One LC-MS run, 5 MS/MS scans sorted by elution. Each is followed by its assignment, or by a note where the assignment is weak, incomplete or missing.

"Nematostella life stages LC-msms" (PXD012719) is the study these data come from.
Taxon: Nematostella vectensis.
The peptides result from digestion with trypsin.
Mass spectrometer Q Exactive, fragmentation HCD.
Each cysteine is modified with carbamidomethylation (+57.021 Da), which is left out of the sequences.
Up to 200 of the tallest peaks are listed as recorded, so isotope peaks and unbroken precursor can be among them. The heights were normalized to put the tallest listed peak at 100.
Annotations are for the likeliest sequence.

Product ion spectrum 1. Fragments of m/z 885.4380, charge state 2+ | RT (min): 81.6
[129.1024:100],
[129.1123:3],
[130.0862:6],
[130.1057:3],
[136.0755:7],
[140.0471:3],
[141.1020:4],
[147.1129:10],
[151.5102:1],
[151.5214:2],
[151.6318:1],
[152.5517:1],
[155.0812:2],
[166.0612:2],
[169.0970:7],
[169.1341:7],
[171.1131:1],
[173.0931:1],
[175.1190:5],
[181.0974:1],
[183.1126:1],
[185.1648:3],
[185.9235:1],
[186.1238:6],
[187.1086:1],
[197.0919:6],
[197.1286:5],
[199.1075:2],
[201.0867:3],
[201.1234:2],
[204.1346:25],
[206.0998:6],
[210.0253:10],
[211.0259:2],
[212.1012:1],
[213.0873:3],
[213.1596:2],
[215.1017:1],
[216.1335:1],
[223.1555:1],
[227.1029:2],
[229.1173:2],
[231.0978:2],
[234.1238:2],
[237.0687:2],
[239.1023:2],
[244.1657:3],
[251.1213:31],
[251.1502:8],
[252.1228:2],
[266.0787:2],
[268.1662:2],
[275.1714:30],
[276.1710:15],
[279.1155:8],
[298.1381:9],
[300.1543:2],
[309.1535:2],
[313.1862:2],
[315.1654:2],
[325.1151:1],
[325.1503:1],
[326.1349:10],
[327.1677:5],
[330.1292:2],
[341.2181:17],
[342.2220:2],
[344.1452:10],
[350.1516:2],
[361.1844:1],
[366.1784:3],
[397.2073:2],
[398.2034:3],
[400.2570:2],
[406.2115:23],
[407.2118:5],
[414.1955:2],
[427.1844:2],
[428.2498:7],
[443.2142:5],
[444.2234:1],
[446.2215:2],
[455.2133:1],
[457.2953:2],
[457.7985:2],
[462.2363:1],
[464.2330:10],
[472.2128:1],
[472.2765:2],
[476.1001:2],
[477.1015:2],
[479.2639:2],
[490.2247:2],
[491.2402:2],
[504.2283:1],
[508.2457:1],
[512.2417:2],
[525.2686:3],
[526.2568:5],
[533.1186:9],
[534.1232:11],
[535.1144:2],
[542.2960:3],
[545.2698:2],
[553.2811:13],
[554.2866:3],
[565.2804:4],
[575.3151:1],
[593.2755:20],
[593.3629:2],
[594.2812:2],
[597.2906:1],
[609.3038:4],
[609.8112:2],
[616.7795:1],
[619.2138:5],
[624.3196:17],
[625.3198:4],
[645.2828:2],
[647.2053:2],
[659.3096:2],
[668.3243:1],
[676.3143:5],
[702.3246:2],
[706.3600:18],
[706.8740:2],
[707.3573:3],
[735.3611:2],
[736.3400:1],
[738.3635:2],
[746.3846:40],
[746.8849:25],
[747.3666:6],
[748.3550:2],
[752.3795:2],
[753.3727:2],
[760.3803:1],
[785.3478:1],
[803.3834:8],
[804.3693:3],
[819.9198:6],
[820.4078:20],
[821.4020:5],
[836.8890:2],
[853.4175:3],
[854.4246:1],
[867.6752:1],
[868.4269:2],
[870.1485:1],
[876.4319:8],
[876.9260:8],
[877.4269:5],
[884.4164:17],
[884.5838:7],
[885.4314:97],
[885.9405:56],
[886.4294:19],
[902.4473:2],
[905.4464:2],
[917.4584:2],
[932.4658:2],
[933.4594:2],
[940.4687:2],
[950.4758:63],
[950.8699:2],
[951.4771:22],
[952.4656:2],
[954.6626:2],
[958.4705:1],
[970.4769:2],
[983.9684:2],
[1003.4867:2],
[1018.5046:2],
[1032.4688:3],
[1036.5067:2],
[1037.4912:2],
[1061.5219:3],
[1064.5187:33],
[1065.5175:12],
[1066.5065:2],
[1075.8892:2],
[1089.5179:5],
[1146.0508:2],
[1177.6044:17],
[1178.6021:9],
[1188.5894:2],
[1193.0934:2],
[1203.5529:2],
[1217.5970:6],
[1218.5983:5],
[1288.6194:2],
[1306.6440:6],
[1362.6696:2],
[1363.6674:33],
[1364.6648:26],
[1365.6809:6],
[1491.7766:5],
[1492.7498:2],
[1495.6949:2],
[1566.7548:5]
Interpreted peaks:
147.1129 → y1
204.1346 → y2
275.1714 → y3
406.2115 → y4
553.2811 → y5
624.3196 → y6
752.3795 → y7
853.4175 → y8
950.4758 → y9
1064.5187 → y10
1177.6044 → y11
1306.6440 → y12
1363.6674 → y13
1491.7766 → y14
746.3846 → y14^2
819.9198 → y15^2
279.1155 → b2
464.2330 → b4
593.2755 → b5
706.3600 → b6
820.4078 → b7
917.4584 → b8
1018.5046 → b9
1217.5970 → b11
609.3038 → b11^2
1495.6949 → b13
748.3550 → b13^2
1566.7548 → b14
129.1024 → y1-H2O
130.0862 → y1-NH3
186.1238 → y2-H2O
187.1086 → y2-NH3
932.4658 → y9-H2O
446.2215 → b4-H2O
803.3834 → b7-NH3
251.1213 → a2
565.2804 → a5
876.4319 → prec-H2O^2
171.1131 → int PT-CO
181.0974 → int PT-H2O
199.1075 → int PT
212.1012 → int NP
276.1710 → int FK
300.1543 → int GQ[Deamidated]L
309.1535 → int PTQ-H2O
315.1654 → int KGQ[Deamidated]
327.1677 → int PTQ
350.1516 → int AFM
398.2034 → int PTQA
414.1955 → int GQ[Deamidated]LN
428.2498 → int KGQ[Deamidated]L
462.2363 → int FKGQ[Deamidated]
545.2698 → int PTQAF
676.3143 → int PTQAFM
130.1057 → y1-H2O M+1
252.1228 → a2 M+1
407.2118 → y4 M+1
554.2866 → y5 M+1
594.2812 → b5 M+1
609.8112 → b11^2 M+1
625.3198 → y6 M+1
707.3573 → b6 M+1
746.8849 → y14^2 M+1
854.4246 → y8 M+1
876.9260 → prec-H2O^2 M+1
877.4269 → prec-H2O^2 M+2
951.4771 → y9 M+1
1065.5175 → y10 M+1
1178.6021 → y11 M+1
1218.5983 → b11 M+1
1364.6648 → y13 M+1
Plausible peptides:
#1 MFKGQ[Deamidated]LNPTQAFMAGK - 0.99
Mods: deamidation on Q5
Cleavages seen: 15 of 15
Source protein: Hydroxysteroid dehydrogenase-like protein 2 (NEMVEDRAFT_v1g184356, A7S138)
Location: 376-391
Organism: Nematostella vectensis

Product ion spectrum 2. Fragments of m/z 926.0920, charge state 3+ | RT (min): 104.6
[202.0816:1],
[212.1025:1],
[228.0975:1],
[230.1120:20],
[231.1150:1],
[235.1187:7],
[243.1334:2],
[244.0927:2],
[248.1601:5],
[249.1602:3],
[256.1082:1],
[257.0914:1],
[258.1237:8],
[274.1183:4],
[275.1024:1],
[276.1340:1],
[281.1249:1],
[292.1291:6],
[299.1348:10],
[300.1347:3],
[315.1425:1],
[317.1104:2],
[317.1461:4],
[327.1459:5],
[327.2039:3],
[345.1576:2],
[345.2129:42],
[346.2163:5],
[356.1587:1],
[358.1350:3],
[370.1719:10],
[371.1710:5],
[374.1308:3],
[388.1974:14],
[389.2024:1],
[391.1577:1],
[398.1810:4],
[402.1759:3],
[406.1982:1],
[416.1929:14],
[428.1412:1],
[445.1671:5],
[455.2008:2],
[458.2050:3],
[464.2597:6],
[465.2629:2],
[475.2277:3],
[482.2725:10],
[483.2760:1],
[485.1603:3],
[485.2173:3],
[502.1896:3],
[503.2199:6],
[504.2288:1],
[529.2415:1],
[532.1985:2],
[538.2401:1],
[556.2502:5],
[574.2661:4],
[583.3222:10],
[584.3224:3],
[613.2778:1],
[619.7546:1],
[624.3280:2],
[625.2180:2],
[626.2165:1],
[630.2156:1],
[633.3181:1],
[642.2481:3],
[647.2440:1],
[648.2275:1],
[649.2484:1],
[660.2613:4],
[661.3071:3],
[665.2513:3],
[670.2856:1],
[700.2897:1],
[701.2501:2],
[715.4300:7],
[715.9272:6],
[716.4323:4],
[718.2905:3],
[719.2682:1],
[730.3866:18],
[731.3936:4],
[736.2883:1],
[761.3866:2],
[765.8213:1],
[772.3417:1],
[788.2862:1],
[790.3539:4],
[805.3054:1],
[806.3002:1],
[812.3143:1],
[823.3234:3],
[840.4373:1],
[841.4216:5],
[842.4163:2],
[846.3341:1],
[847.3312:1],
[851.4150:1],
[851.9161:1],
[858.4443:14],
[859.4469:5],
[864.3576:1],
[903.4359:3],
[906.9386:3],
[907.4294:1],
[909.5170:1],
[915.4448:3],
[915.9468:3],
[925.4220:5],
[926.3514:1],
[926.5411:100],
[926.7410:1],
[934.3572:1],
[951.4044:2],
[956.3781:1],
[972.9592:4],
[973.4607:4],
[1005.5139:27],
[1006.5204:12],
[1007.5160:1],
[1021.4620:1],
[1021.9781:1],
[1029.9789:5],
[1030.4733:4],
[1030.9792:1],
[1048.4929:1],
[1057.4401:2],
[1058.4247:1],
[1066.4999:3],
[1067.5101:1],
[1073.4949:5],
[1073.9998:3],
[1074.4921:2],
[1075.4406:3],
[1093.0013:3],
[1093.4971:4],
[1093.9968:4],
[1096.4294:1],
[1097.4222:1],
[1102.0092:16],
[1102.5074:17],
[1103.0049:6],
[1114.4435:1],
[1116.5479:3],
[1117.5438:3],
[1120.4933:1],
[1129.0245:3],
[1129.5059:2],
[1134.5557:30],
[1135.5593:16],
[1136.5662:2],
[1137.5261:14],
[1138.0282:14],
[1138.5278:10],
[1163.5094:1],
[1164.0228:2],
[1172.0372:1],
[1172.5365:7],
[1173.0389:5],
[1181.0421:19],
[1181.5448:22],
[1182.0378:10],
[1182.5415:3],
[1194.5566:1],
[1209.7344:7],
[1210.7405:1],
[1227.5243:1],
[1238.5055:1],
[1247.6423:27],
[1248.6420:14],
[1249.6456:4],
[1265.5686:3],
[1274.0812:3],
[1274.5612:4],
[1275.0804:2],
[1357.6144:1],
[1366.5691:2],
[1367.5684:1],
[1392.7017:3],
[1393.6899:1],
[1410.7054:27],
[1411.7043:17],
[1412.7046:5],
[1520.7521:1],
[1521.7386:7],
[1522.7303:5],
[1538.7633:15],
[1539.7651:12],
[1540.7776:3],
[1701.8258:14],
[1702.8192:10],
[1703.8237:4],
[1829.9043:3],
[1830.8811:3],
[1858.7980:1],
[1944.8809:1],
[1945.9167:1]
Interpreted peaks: nothing assigned
Plausible peptides: no peptide assigned

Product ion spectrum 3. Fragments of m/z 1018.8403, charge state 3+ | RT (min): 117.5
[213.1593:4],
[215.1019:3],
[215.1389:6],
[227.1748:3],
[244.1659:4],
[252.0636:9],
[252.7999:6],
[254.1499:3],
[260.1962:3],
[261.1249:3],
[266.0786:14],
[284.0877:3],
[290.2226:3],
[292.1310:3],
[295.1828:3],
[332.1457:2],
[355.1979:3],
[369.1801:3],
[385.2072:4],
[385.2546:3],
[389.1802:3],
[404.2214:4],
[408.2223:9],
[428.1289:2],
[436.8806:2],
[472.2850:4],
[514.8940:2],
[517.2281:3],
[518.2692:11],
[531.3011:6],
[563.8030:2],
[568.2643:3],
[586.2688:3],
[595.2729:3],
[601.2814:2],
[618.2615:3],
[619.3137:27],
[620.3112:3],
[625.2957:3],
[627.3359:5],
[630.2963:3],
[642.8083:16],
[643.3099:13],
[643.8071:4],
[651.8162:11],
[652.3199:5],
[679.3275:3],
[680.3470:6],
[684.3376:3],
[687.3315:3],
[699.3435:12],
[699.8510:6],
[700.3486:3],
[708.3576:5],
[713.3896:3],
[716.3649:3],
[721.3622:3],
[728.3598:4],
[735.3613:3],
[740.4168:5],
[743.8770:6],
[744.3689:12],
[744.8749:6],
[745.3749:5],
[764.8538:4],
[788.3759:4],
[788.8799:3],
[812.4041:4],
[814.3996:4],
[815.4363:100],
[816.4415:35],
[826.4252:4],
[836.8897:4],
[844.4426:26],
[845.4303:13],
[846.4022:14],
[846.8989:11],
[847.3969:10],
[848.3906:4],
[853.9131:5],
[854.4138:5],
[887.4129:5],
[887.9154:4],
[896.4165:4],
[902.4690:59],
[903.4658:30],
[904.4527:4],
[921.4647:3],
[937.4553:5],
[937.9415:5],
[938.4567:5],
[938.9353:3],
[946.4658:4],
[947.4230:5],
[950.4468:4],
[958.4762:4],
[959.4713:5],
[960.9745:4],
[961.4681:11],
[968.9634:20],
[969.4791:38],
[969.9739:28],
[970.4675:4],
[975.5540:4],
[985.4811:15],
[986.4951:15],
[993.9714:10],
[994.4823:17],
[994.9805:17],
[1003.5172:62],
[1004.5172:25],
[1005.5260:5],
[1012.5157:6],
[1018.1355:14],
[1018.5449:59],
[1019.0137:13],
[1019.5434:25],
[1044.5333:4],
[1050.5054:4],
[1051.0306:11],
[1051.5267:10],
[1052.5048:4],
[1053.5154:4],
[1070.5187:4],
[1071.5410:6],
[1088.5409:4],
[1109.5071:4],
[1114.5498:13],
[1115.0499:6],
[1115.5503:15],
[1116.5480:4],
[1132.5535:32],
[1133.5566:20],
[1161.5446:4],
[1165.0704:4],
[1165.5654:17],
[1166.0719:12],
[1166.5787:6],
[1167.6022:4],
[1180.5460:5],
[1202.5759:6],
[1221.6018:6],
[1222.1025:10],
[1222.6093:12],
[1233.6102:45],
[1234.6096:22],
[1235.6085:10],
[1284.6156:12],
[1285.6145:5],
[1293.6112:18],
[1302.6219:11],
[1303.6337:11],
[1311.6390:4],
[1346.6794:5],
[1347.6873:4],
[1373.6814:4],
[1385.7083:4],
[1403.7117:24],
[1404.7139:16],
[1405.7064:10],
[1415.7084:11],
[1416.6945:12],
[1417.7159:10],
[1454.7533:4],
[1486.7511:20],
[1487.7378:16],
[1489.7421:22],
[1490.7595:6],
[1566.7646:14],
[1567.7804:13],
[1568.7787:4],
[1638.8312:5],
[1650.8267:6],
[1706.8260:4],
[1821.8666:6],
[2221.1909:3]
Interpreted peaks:
404.2214 → y3
518.2692 → y4
619.3137 → y5
815.4363 → y7
408.2223 → y7^2
902.4690 → y8
1003.5172 → y9
1132.5535 → y10
1233.6102 → y11
1346.6794 → y12
1403.7117 → y13
1566.7646 → y14
227.1748 → b2
713.3896 → b6
844.4426 → b7
1070.5187 → b9
601.2814 → b10^2
1302.6219 → b11
651.8162 → b11^2
1415.7084 → b12
708.3576 → b12^2
1486.7511 → b13
743.8770 → b13^2
1706.8260 → b15
853.9131 → b15^2
960.9745 → b17^2
1114.5498 → y10-H2O
1115.5503 → y10-NH3
1385.7083 → y13-H2O
1161.5446 → y21-H2O^2
1303.6337 → y23-H2O^2
826.4252 → b7-H2O
1052.5048 → b9-H2O
1284.6156 → b11-H2O
642.8083 → b11-H2O^2
699.3435 → b12-H2O^2
816.4415 → a7
1012.5157 → prec-NH3^3
215.1389 → int IT
292.1310 → int AYG
332.1457 → int TET
385.2072 → int TSPV
643.3099 → int PEMTIA
620.3112 → y5 M+1
652.3199 → b11^2 M+1
699.8510 → b12-H2O^2 M+1
700.3486 → b12-H2O^2 M+2
854.4138 → b15^2 M+1
903.4658 → y8 M+1
961.4681 → b17^2 M+1
1004.5172 → y9 M+1
1005.5260 → y9 M+2
1053.5154 → b9-H2O M+1
1116.5480 → y10-NH3 M+1
1133.5566 → y10 M+1
1234.6096 → y11 M+1
1235.6085 → y11 M+2
1285.6145 → b11-H2O M+1
1347.6873 → y12 M+1
1404.7139 → y13 M+1
1405.7064 → y13 M+2
1567.7804 → y14 M+1
1568.7787 → y14 M+2
Plausible peptides:
#1 IITTFHMPEMTIAYGLTETSPVTNQTR via the M+2 peak - 0.99
Mods: none
Cleavages seen: 18 of 26
Source protein: Medium-chain acyl-CoA ligase ACSF2, mitochondrial (NEMVEDRAFT_v1g237955, A7RFX5)
Location: 392-418
Organism: Nematostella vectensis

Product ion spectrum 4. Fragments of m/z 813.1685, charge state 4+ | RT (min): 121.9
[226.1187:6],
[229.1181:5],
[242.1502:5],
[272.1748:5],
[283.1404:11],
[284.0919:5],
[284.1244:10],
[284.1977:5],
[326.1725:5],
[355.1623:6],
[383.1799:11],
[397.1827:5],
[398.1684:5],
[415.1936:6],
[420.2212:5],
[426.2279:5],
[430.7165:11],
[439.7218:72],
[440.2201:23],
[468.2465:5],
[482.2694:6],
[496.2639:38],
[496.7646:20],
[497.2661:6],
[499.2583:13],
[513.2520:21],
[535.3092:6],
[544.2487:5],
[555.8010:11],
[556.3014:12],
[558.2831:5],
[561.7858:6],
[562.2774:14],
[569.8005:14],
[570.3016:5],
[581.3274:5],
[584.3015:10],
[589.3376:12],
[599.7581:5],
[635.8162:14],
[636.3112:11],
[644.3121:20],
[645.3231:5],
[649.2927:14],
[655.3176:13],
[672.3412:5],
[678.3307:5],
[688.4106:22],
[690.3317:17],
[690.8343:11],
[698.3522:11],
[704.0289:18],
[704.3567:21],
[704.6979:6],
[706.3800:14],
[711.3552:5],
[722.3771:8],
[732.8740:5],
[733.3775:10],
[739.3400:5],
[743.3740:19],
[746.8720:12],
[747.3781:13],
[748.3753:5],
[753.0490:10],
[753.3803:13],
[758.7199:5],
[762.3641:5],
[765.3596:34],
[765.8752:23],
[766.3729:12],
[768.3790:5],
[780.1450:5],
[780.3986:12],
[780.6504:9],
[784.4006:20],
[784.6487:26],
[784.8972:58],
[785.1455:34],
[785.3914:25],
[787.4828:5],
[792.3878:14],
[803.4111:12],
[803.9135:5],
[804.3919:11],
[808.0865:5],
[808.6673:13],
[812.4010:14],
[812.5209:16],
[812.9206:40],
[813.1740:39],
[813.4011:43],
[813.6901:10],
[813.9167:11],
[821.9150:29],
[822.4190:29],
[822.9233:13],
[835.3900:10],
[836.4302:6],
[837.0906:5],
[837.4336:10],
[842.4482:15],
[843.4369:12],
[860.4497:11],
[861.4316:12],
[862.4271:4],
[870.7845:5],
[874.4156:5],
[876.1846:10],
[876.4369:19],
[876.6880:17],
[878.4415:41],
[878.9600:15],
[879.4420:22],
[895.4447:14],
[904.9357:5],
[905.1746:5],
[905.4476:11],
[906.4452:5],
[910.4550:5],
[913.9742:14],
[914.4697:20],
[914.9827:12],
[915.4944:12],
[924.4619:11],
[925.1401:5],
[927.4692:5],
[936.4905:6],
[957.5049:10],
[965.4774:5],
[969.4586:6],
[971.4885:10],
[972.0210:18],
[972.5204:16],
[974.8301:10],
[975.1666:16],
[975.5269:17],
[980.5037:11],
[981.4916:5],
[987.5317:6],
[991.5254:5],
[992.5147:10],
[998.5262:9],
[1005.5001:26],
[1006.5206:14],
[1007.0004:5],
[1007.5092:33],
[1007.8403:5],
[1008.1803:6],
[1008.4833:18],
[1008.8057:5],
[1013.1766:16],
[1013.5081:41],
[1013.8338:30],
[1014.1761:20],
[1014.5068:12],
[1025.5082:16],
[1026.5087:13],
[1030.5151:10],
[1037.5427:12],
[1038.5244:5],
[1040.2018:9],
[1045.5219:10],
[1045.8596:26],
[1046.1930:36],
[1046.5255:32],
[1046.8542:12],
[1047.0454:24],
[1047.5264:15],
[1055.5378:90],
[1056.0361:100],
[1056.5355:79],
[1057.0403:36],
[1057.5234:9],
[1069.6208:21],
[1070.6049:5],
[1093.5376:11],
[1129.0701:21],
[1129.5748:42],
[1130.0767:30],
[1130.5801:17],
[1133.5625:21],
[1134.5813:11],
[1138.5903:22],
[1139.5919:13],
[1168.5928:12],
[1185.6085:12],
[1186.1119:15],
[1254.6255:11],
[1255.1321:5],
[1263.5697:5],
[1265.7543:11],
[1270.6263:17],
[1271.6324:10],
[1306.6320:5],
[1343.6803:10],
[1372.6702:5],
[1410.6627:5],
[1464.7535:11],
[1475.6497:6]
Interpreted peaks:
420.2212 → y4
644.3121 → y6
743.3740 → y7
842.4482 → y8
1005.5001 → y9
1133.5625 → y10
1270.6263 → y11
635.8162 → y11^2
821.9150 → y15^2
913.9742 → y17^2
971.4885 → y18^2
1007.0004 → y19^2
1055.5378 → y20^2
704.0289 → y20^3
1129.0701 → y21^2
753.0490 → y21^3
1185.6085 → y22^2
836.4302 → y23^3
974.8301 → y28^3
1013.1766 → y29^3
1045.5219 → y30^3
784.4006 → y30^4
326.1725 → b3
878.4415 → b9
439.7218 → b9^2
991.5254 → b10
496.2639 → b10^2
1138.5903 → b11
569.8005 → b11^2
711.3552 → b14^2
746.8720 → b15^2
803.4111 → b16^2
558.2831 → y10-H2O^2
430.7165 → b9-H2O^2
980.5037 → b20-H2O^2
284.1244 → int PAD
355.1623 → int PADA
397.1827 → int STAH
468.2465 → int PADAL
581.3274 → int PADALL
440.2201 → b9^2 M+1
496.7646 → b10^2 M+1
497.2661 → b10^2 M+2
570.3016 → b11^2 M+1
747.3781 → b15^2 M+1
753.3803 → y21^3 M+1
784.6487 → y30^4 M+1
784.8972 → y30^4 M+2
785.1455 → y30^4 M+3
803.9135 → b16^2 M+1
822.4190 → y15^2 M+1
822.9233 → y15^2 M+2
879.4420 → b9 M+1
914.4697 → y17^2 M+1
975.1666 → y28^3 M+1
1007.5092 → y19^2 M+1
1013.5081 → y29^3 M+1
1013.8338 → y29^3 M+2
1014.1761 → y29^3 M+3
1045.8596 → y30^3 M+1
1046.1930 → y30^3 M+2
1046.5255 → y30^3 M+3
1056.0361 → y20^2 M+1
1056.5355 → y20^2 M+2
1057.0403 → y20^2 M+3
1129.5748 → y21^2 M+1
1130.0767 → y21^2 M+2
1130.5801 → y21^2 M+3
1139.5919 → b11 M+1
1186.1119 → y22^2 M+1
1271.6324 → y11 M+1
Plausible peptides:
#1 LPDGSGITHLFPADALLSTAHQYVVSHTGSR via the M+2 peak - 0.99
Mods: none
Cleavages seen: 19 of 30
Source protein: UBX domain-containing protein 4 (NEMVEDRAFT_v1g100873, A7S1H1)
Location: 297-327
Organism: Nematostella vectensis

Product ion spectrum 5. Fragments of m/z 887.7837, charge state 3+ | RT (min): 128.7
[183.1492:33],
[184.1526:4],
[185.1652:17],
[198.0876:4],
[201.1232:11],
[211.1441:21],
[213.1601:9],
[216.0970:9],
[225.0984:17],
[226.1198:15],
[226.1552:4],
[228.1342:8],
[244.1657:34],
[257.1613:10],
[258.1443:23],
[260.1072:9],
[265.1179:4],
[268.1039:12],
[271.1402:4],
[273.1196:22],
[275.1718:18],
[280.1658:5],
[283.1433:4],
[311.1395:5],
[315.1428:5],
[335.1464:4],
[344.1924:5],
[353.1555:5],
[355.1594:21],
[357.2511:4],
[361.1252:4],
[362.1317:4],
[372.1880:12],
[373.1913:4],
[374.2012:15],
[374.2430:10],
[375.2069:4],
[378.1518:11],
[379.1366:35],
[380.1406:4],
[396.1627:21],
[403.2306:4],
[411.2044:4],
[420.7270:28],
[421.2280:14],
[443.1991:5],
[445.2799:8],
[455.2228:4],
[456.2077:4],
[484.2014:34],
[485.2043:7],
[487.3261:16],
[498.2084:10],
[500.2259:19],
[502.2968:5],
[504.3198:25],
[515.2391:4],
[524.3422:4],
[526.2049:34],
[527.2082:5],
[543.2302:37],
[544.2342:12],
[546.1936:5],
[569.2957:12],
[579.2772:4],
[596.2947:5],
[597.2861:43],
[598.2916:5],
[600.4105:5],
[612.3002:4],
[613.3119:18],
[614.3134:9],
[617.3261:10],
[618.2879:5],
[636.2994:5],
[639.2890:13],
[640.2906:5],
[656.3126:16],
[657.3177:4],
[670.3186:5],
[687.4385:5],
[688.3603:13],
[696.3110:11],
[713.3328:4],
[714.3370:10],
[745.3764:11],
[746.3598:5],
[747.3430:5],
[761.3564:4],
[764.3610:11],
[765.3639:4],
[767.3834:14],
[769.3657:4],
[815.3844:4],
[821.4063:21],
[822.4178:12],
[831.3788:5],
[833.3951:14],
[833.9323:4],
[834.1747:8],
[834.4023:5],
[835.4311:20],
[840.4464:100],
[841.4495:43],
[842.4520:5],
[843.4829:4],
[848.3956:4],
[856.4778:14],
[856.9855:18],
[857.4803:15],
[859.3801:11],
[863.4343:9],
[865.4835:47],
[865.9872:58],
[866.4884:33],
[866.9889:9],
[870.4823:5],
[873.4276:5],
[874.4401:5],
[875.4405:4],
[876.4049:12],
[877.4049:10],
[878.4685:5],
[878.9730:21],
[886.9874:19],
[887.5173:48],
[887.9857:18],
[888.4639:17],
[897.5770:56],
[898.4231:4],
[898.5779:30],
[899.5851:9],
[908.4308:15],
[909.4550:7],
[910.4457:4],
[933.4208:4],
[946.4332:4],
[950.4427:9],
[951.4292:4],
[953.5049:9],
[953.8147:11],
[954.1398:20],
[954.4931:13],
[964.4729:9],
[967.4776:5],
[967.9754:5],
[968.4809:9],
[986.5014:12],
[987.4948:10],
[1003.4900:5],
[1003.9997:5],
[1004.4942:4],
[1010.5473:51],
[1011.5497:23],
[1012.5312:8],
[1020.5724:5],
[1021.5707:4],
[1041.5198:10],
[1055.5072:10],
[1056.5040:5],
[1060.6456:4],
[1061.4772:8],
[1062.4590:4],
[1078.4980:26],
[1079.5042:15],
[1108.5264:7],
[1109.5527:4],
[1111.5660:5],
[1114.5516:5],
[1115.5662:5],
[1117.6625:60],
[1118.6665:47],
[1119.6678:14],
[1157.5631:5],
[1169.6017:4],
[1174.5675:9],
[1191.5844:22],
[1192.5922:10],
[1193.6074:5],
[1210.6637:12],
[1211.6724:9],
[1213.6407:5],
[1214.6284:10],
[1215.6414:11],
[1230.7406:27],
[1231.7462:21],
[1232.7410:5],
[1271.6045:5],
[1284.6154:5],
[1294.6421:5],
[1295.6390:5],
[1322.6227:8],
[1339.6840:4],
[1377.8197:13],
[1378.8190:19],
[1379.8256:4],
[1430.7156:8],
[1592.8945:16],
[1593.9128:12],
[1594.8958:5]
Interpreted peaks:
244.1657 → y2
357.2511 → y3
840.4464 → y7
420.7270 → y7^2
1010.5473 → y9
1210.6637 → y11
273.1196 → b3
372.1880 → b4
636.2994 → b6
764.3610 → b7
950.4427 → b8
1078.4980 → b9
1191.5844 → b10
1322.6227 → b11
226.1552 → y2-H2O
355.1594 → b4-NH3
455.2228 → b5-H2O
456.2077 → b5-NH3
618.2879 → b6-H2O
1061.4772 → b9-NH3
344.1924 → a4
258.1443 → int SLG
271.1402 → int GNV
373.1913 → int QIM
484.2014 → int PQEE
597.2861 → int PQEEI
421.2280 → y7^2 M+1
485.2043 → int PQEE M+1
598.2916 → int PQEEI M+1
765.3639 → b7 M+1
841.4495 → y7 M+1
842.4520 → y7 M+2
1011.5497 → y9 M+1
1079.5042 → b9 M+1
1192.5922 → b10 M+1
1211.6724 → y11 M+1
Plausible peptides:
#1 TGNVTYQWQIMQSLGIPQEEIPK via the M+1 peak - 0.95
Mods: none
Cleavages seen: 13 of 22
Source protein: leucine--tRNA ligase (NEMVEDRAFT_v1g107058, A7S766)
Location: 9-31
Organism: Nematostella vectensis